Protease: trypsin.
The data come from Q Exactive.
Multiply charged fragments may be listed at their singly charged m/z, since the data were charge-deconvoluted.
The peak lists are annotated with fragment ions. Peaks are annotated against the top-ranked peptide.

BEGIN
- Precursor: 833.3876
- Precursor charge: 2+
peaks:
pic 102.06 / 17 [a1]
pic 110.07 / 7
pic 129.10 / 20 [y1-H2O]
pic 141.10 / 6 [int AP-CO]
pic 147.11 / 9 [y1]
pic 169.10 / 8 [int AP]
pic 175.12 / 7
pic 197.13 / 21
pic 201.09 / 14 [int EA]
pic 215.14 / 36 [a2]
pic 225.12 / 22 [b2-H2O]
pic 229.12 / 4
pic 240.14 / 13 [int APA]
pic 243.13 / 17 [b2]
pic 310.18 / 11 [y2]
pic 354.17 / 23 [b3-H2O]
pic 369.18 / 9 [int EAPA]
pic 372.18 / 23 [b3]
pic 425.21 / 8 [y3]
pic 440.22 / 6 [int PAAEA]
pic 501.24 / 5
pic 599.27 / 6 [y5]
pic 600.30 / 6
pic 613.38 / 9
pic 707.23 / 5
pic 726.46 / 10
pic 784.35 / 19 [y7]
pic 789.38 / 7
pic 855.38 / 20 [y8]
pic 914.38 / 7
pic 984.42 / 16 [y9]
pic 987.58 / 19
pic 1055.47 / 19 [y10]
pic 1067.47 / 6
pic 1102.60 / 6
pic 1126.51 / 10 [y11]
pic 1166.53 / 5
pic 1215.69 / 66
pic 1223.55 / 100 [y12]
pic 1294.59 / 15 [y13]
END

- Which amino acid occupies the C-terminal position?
  Lysine, K.

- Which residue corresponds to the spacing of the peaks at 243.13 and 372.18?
  The gap equals 129.05 and corresponds to glutamate (E), which has a residue mass of 129.04.

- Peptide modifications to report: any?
  None to report.

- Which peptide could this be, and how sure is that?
  EIEAPAAEAGQSSDYK - 99%

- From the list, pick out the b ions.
  b2 and b3.

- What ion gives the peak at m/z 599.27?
  The ion observed at m/z 599.27 is y5. It represents the last 5 residues (SSDYK), charge 1+.